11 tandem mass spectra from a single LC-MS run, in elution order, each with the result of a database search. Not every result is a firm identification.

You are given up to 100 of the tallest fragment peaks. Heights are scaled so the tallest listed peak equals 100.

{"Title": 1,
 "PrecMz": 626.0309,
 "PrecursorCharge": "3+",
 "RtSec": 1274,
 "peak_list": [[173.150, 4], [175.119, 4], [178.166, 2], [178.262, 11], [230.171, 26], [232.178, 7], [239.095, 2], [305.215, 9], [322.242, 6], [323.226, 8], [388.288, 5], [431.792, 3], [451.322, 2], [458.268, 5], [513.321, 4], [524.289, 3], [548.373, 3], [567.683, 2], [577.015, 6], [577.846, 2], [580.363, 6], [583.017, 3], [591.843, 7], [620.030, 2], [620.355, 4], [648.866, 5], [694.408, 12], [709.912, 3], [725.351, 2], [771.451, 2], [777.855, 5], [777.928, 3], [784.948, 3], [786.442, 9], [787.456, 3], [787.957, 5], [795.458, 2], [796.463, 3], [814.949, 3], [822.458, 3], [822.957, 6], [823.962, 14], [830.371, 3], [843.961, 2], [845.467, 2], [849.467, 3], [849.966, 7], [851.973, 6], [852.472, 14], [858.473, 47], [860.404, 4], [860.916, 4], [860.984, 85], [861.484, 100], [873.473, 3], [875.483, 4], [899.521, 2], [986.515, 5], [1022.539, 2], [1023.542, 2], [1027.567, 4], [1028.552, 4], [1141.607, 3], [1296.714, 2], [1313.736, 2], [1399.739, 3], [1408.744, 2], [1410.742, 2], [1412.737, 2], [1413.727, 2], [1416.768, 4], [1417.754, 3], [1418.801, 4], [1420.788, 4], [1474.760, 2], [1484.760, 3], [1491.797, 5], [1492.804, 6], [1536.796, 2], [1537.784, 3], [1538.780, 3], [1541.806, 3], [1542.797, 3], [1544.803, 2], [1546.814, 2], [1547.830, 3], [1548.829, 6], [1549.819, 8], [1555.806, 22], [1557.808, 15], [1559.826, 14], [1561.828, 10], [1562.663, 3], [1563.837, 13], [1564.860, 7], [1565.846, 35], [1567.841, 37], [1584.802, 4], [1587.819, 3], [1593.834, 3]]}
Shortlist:
#1 (+304.21)-H(+15.99)K(+304.21)YENK(+304.21)E: 0.30
#2 anything else: 0.70
Assigned peaks: 305.215 tag ion; 458.268 b1; 580.363 y2; 591.843 b4++; 620.030 precursor-H2O+++; 620.355 precursor-NH3+++; 648.866 b5++; 694.408 y3; 709.912 y6++; 986.515 y5; 1296.714 b5; 1418.801 y6

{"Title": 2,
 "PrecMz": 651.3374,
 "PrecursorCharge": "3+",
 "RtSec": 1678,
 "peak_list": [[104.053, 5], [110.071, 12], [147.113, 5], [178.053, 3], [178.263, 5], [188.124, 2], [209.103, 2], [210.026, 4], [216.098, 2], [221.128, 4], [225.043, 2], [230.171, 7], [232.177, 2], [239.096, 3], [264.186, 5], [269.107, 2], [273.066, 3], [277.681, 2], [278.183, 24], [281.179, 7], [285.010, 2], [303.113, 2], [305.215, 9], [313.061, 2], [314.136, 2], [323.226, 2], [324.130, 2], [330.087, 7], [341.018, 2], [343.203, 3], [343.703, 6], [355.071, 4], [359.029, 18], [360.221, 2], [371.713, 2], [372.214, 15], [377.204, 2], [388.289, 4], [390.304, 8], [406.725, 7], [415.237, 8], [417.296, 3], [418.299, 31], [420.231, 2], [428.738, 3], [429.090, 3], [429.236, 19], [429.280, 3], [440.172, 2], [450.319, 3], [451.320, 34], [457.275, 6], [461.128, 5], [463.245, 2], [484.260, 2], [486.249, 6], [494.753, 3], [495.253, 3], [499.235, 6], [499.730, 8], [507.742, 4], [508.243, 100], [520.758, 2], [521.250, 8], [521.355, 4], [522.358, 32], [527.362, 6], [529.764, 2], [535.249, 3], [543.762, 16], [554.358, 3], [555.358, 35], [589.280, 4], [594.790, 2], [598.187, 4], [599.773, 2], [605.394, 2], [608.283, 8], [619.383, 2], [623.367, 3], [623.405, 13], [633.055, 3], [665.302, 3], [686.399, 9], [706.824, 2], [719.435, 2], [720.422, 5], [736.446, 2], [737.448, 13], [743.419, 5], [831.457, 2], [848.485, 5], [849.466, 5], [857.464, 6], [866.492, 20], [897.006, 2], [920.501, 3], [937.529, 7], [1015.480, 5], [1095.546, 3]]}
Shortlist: no reliable match

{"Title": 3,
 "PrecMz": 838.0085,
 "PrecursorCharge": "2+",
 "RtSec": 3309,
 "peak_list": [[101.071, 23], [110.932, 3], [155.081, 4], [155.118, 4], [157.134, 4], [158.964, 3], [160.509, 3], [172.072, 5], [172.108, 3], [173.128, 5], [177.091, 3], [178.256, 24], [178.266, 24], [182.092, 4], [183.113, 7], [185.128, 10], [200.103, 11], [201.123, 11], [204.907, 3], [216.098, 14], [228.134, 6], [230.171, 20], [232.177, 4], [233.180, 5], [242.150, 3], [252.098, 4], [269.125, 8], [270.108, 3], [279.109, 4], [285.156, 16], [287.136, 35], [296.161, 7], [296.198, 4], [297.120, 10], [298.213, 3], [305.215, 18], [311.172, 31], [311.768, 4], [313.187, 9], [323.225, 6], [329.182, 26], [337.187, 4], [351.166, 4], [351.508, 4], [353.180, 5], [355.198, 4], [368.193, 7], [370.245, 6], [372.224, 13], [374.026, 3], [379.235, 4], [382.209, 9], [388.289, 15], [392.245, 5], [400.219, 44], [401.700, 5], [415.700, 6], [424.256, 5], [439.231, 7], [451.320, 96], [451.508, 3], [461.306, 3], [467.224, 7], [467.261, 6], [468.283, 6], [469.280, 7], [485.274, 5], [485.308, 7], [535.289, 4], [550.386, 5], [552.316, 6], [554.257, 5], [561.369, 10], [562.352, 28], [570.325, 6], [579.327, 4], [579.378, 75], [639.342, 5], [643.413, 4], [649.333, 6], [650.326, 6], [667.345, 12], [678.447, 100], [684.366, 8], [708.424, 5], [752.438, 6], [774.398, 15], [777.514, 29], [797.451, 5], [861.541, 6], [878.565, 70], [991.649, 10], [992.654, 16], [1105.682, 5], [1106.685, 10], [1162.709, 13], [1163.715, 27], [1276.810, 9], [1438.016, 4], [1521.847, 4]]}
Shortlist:
#1 LSQALGNITVVQK(+304.21): 0.99
Chemical formula: C68[13C]7H132N18[15N]2O22
Backbone bonds with an ion: 11 of 12
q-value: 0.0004
Source protein: ATP-dependent (S)-NAD(P)H-hydrate dehydratase (Naxd, Q9CZ42)
Species: Mus musculus
Residues whose order the peaks leave open: L1-S2
Assigned peaks: 101.071 imm(Q); 157.134 int. AL-CO; 172.072 int. GN; 172.108 int. QA-CO; 173.128 a2; 183.113 b2-H2O; 185.128 int. AL; 200.103 int. QA; 201.123 b2; 216.098 int. SQ; 228.134 int. NI; 242.150 int. ALG; 269.125 int. SQA-H2O; 285.156 int. LGN; 287.136 int. SQA; 305.215 tag ion; 311.172 b3-H2O; 313.187 int. QAL; 329.182 b3; 372.224 a4; 382.209 b4-H2O; 400.219 b4; 451.320 y1; 552.316 b6-H2O; 561.369 y2-H2O; 562.352 y2-NH3; 570.325 b6; 579.378 y2; 667.345 b7-NH3; 678.447 y3; 684.366 b7; 777.514 y4; 797.451 b8; 861.541 y5-NH3; 878.565 y5; 991.649 y6; 1105.682 y7; 1162.709 y8

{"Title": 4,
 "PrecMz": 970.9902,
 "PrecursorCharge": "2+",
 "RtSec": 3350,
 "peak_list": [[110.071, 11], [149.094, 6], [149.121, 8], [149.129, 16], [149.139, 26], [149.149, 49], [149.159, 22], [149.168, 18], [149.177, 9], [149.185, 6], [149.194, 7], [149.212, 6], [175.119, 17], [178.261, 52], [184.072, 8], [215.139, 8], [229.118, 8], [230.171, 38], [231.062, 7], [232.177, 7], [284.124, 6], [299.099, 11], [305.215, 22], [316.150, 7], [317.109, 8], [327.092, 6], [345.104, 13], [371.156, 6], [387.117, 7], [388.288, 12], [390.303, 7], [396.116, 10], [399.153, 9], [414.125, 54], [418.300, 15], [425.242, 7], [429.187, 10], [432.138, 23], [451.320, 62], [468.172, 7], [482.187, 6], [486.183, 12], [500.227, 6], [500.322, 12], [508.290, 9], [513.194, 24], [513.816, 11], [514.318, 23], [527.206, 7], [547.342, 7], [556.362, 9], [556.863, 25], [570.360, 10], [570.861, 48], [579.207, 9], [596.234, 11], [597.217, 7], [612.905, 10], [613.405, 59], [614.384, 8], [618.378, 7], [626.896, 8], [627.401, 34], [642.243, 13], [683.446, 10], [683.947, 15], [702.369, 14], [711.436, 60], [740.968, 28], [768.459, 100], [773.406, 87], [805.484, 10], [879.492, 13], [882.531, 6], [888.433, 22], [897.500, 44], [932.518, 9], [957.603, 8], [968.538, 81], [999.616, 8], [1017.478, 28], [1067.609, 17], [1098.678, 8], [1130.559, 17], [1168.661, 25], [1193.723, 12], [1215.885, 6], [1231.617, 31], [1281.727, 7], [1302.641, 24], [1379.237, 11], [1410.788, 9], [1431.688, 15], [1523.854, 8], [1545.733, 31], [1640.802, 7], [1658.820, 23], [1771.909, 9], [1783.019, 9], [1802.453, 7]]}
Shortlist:
#1 DDNSVELTVAEGPYK(+304.21): 0.99
Chemical formula: C78[13C]7H134N18[15N]2O31
Backbone bonds with an ion: 13 of 14
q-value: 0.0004
Source protein: Neutral alpha-glucosidase AB (Ganab, Q8BHN3)
Species: Mus musculus
Residues whose order the peaks leave open: none
Assigned peaks: 231.062 b2; 284.124 int. EGP; 305.215 tag ion; 316.150 int. SVE; 317.109 a3; 327.092 b3-H2O; 345.104 b3; 414.125 b4-H2O; 432.138 b4; 451.320 y1; 513.194 b5-H2O; 614.384 y2; 642.243 b6-H2O; 711.436 y3; 768.459 y4; 879.492 y5-H2O; 897.500 y5; 968.538 y6; 1067.609 y7; 1168.661 y8; 1281.727 y9; 1410.788 y10

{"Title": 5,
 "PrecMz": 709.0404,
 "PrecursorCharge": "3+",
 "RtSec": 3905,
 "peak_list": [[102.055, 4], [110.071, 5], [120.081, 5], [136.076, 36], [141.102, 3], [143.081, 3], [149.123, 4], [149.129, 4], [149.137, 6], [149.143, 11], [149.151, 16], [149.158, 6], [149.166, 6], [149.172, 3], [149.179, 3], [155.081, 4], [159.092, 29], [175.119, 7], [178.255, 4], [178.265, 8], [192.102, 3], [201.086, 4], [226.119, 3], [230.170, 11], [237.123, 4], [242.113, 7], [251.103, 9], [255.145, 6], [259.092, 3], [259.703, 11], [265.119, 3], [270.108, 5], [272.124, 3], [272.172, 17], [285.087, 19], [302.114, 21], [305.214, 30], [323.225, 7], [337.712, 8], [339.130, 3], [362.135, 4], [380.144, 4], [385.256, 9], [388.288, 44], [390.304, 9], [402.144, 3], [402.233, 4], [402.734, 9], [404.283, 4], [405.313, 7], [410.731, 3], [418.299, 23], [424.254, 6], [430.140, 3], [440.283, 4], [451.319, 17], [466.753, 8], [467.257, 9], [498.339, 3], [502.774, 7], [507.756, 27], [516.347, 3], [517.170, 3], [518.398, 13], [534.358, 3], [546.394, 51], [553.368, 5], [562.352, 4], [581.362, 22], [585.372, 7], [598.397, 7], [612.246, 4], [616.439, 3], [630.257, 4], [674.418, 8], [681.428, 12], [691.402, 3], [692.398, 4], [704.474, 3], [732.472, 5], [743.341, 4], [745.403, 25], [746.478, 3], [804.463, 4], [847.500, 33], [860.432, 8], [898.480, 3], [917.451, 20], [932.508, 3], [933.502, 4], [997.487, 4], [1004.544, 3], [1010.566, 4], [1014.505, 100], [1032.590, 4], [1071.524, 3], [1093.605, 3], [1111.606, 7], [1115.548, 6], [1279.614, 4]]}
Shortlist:
#1 K(+304.21)IWDYTPGDC(+57.02)SILPR: 0.99
Chemical formula: C90[13C]7H150N22[15N]2O27S
Backbone bonds with an ion: 13 of 14
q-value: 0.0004
Residues whose order the peaks leave open: K1-I2
Assigned peaks: 136.076 imm(Y); 155.081 int. PG; 159.092 imm(W); 175.119 y1; 237.123 int. YT-CO; 255.145 y2-NH3; 265.119 int. YT; 270.108 int. PGD; 272.172 y2; 302.114 int. WD; 305.214 tag ion; 362.135 int. DYT-H2O; 380.144 int. DYT; 385.256 y3; 405.313 a1; 424.254 b4++; 430.140 int. PGDC(+57.02); 498.339 y4; 507.756 y9++; 517.170 int. PGDC(+57.02)S; 518.398 a2; 546.394 b2; 585.372 y5; 630.257 int. PGDC(+57.02)SI; 704.474 a3; 732.472 b3; 745.403 y6; 847.500 b4; 860.432 y7; 917.451 y8; 997.487 y9-NH3; 1010.566 b5; 1014.505 y9; 1093.605 b6-H2O; 1111.606 b6; 1115.548 y10

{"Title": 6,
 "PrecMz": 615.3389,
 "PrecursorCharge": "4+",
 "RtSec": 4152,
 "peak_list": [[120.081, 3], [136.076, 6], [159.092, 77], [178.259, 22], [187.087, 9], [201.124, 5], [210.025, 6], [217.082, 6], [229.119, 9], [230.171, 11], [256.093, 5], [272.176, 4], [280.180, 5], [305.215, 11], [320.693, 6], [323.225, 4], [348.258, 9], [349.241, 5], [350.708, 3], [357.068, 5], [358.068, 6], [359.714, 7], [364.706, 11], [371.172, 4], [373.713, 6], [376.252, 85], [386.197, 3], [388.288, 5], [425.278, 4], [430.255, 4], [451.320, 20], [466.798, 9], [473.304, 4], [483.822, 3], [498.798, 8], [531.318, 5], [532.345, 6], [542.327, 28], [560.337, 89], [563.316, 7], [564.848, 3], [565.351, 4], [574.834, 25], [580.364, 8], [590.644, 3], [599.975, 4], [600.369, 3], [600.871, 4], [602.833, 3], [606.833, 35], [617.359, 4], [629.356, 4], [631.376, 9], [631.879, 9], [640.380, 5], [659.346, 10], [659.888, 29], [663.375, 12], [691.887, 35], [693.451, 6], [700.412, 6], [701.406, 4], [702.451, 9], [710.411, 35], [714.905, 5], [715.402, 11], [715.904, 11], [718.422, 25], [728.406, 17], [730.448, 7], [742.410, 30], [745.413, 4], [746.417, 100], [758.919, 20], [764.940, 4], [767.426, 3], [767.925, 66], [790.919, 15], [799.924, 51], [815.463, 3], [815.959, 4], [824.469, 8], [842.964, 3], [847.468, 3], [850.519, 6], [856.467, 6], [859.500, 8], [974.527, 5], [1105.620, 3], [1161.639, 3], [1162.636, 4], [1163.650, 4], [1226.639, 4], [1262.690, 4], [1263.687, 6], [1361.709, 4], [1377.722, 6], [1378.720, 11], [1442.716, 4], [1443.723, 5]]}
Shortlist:
#1 (+304.21)-APSWIDTGLSEM(+15.99)RLEK(+304.21) picked at isotope +1: 0.99
Chemical formula: C96[13C]14H179N23[15N]4O33S
Backbone bonds with an ion: 15 of 15
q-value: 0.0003
Source protein: Alpha-crystallin B chain (Cryab, P23927)
Species: Mus musculus
Residues whose order the peaks leave open: none
Assigned peaks: 159.092 imm(W); 201.124 int. LS; 217.082 int. DT; 229.119 int. ID; 305.215 tag ion; 348.258 a1; 371.172 int. PSW; 376.252 b1; 425.278 y4++; 451.320 y1; 466.798 y5-CH4SO++; 473.304 b2; 498.798 y5++; 531.318 y6-CH4SO++; 532.345 a3; 542.327 b3-H2O; 560.337 b3; 563.316 y6++; 574.834 y7-CH4SO++; 580.364 y2; 606.833 y7++; 631.376 y8-CH4SO++; 631.879 y8-CH4SO++ iso1; 659.888 y9-CH4SO++; 663.375 y8++; 691.887 y9++; 693.451 y3; 710.411 y10-CH4SO++; 718.422 a4; 728.406 b4-H2O; 742.410 y10++; 746.417 b4; 767.925 y11-CH4SO++; 790.919 y11-H2O++; 799.924 y11++; 824.469 y12-CH4SO++; 847.468 y12-H2O++; 856.467 y12++; 859.500 b5; 974.527 b6

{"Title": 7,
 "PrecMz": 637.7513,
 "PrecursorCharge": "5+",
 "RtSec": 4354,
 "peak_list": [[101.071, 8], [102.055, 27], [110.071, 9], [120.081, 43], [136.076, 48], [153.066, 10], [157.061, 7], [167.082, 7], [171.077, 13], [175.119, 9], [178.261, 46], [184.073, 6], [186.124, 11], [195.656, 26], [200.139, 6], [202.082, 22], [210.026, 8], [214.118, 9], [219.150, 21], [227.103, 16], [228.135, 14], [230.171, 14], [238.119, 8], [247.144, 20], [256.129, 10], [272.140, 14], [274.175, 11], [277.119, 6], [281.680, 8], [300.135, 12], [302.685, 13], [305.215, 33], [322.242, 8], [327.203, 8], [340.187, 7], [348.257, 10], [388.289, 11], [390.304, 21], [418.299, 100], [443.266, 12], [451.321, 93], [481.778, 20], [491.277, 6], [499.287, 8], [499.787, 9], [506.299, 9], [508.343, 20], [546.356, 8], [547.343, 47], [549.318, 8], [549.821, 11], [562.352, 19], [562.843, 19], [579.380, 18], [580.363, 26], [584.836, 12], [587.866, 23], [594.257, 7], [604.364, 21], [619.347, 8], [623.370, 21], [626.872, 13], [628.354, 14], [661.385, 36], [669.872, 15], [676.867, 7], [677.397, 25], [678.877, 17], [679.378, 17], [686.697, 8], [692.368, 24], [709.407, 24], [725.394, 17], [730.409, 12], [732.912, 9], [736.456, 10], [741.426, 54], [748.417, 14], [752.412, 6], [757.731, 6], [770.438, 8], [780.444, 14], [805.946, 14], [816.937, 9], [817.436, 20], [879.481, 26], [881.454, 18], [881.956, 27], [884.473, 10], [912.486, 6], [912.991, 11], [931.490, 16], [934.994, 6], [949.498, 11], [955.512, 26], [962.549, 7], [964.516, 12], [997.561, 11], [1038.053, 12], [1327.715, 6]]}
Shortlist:
#1 (+304.21)-MDK(+304.21)NASTFEEVVQVPSAYQK(+304.21) picked at isotope +1: 0.98
Chemical formula: C123[13C]21H230N28[15N]6O43S
Backbone bonds with an ion: 10 of 19
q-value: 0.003
Source protein: Src substrate cortactin (Cttn, Q60598)
Species: Mus musculus
Residues whose order the peaks leave open: M1-N4, V11-V14, P15-Y18
Assigned peaks: 101.071 imm(Q); 102.055 imm(E); 120.081 imm(F); 136.076 imm(Y); 238.119 int. PSA-H2O; 256.129 int. PSA; 281.680 y2-NH3++; 305.215 tag ion; 327.203 int. VVQ; 451.321 y1; 499.287 y6++; 499.787 y6++ iso1; 549.318 b4++; 549.821 b4++ iso1; 562.352 y2-NH3; 579.380 y2; 584.836 b5++; 619.347 b6-H2O++; 628.354 b6++; 669.872 b7-H2O++; 678.877 b7++; 679.378 b7++ iso1; 752.412 b8++; 816.937 b9++; 817.436 b9++ iso1; 881.454 b10++; 881.956 b10++ iso1; 997.561 y6

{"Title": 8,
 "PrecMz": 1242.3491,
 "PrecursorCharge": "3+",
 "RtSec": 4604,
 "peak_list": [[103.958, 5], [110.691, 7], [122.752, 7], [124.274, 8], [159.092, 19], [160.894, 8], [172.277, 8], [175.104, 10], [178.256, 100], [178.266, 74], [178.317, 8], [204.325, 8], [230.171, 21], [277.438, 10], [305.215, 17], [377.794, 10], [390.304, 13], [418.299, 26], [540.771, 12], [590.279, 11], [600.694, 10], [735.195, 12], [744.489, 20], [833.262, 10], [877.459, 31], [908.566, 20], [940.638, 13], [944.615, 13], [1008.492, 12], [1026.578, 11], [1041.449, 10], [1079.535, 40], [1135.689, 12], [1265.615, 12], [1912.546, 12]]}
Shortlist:
#1 (+304.21)-IGGSEEMAWLQIC(+57.02)EPTEK(+304.21)DK(+304.21)GK(+304.21) picked at isotope +2: 0.85
#2 anything else: 0.15
Chemical formula: C139[13C]28H272N32[15N]8O49S2
Backbone bonds with an ion: 7 of 21
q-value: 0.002
Source protein: Myomesin 2 (Myom2, Q14BI5)
Species: Mus musculus
Residues whose order the peaks leave open: G2-E6, L10-E17, K18-D19, K20-K22
Assigned peaks: 159.092 imm(W); 305.215 tag ion; 390.304 a1; 418.299 b1; 744.489 y5++; 877.459 b6; 940.638 y3; 1008.492 b7; 1079.535 b8; 1265.615 b9

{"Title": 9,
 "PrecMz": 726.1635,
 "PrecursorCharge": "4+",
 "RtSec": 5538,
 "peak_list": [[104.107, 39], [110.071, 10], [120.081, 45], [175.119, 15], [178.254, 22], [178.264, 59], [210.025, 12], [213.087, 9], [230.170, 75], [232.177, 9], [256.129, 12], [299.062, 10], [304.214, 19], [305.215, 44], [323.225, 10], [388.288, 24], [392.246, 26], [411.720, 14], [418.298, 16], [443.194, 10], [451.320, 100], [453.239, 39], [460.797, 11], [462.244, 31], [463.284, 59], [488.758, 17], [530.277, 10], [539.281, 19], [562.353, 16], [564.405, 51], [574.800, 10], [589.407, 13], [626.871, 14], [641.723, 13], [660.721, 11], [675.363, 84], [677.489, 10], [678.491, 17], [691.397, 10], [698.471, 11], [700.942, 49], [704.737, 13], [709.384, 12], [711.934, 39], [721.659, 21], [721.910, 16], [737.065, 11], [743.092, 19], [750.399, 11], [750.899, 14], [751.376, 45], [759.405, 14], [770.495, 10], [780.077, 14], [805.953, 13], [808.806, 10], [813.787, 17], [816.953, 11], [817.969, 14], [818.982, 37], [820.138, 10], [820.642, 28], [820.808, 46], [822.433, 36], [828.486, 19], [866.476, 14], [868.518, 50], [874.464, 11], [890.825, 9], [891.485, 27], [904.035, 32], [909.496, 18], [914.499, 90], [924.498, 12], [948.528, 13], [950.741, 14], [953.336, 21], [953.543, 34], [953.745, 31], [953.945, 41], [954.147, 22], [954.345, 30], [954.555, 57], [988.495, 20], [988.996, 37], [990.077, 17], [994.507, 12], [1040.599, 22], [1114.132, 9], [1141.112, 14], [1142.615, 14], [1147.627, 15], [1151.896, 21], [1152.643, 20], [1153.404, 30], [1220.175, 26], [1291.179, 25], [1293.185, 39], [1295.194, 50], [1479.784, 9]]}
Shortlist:
#1 (+304.21)-SAPDFTATAVVDGAFK(+304.21)EIK(+304.21) plus a sodium ion in place of a proton (+21.982 Da), site not determined: 0.90
Source protein: Peroxiredoxin-2 (Prdx2, Q61171)
Species: Mus musculus
Assigned peaks: 120.081 imm(F); 305.215 tag ion; 392.246 b1; 451.320 y1; 463.284 b2; 564.405 y2; 675.363 b4; 700.942 y7++; 721.659 precursor-H2O++++; 721.910 precursor-NH3++++; 743.092 y15+++; 813.787 y17+++; 818.982 y9++; 822.433 b5; 868.518 y10++; 904.035 y11++; 954.555 y12++; 990.077 y13++; 1040.599 y14++; 1114.132 y15++; 1220.175 y17++

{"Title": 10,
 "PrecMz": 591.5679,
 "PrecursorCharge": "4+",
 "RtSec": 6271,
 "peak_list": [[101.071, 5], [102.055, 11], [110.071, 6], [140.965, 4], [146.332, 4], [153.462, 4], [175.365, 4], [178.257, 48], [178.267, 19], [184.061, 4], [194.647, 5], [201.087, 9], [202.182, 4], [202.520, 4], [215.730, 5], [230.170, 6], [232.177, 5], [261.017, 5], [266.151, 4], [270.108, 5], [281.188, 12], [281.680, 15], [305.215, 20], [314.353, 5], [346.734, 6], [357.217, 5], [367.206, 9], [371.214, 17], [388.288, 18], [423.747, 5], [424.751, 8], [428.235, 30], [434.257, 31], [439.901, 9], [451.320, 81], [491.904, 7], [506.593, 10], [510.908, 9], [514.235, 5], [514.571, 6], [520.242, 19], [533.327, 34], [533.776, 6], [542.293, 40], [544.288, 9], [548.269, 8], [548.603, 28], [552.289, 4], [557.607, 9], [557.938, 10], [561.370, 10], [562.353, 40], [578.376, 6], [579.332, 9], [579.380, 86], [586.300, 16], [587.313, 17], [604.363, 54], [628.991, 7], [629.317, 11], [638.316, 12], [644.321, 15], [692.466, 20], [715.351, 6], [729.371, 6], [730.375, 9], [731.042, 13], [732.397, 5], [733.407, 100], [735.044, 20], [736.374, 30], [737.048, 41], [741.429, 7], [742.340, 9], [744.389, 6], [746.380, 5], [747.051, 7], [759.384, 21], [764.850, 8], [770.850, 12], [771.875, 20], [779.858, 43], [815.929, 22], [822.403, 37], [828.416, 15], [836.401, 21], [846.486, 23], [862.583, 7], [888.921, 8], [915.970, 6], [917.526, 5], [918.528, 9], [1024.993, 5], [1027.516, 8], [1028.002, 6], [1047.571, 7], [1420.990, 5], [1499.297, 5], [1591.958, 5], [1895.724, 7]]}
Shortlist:
#1 (+304.21)-EVAELAEC(+57.02)IGSGLIQK(+304.21) + a calcium ion in place of two protons (+37.947 Da) (site open): 0.90
Source protein: Long-chain-fatty-acid--CoA ligase 1 (Acsl1, P41216)
Species: Mus musculus
Assigned peaks: 101.071 imm(Q); 102.055 imm(E); 281.680 y2-NH3++; 305.215 tag ion; 346.734 y3++; 434.257 b1; 451.320 y1; 533.327 b2; 561.370 y2-H2O; 562.353 y2-NH3; 579.380 y2; 587.313 precursor-NH3++++; 604.363 b3; 692.466 y3; 715.351 y10-NH3++; 733.407 b4; 759.384 y11++; 815.929 y12++; 846.486 b5; 915.970 y14++; 917.526 b6

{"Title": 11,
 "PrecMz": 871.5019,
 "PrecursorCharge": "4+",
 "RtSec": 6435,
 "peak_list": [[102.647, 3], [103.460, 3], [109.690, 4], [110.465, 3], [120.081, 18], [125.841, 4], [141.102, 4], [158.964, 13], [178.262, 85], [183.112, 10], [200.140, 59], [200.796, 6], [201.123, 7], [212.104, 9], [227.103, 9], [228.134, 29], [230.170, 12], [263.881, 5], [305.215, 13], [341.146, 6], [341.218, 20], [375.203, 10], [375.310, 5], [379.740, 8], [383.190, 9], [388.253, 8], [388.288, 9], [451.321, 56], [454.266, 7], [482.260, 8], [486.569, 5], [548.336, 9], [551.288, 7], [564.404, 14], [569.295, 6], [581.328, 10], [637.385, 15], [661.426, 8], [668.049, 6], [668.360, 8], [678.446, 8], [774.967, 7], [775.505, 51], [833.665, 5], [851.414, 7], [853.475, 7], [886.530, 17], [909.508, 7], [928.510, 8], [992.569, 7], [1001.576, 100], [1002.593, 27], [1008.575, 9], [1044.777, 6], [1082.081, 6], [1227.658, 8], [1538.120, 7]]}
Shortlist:
#1 NLISPDLGVVFLNVPENLK(+304.21)DPEPNIK(+304.21): 0.90
Chemical formula: C147[13C]14H262N34[15N]4O46
Backbone bonds with an ion: 10 of 25
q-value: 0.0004
Source protein: Microtubule-associated protein 1B (Map1b, P14873)
Species: Mus musculus
Residues whose order the peaks leave open: N1-L2, S4-V9, F11-V14, P15-L18, K19-E22
Assigned peaks: 120.081 imm(F); 183.112 int. IS-H2O; 200.140 a2; 201.123 int. IS; 212.104 int. PN; 227.103 int. PE; 228.134 b2; 305.215 tag ion; 341.146 int. PEN; 341.218 b3; 375.203 int. FLN; 379.740 y4-NH3++; 383.190 int. PDLG; 388.253 y4++; 451.321 y1; 482.260 int. PDLGV; 548.336 int. K(+304.21)D; 564.404 y2; 581.328 int. PDLGVV; 661.426 y3-NH3; 668.049 y12+++; 678.446 y3; 774.967 y8++; 775.505 y4; 886.530 y5-H2O; 909.508 b9; 992.569 y12-H2O++; 1008.575 b10

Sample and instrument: Source species: Mus musculus. The sample: material: heart. Digestion of the proteins employed trypsin. Run on Orbitrap Fusion Lumos, fragmented with HCD.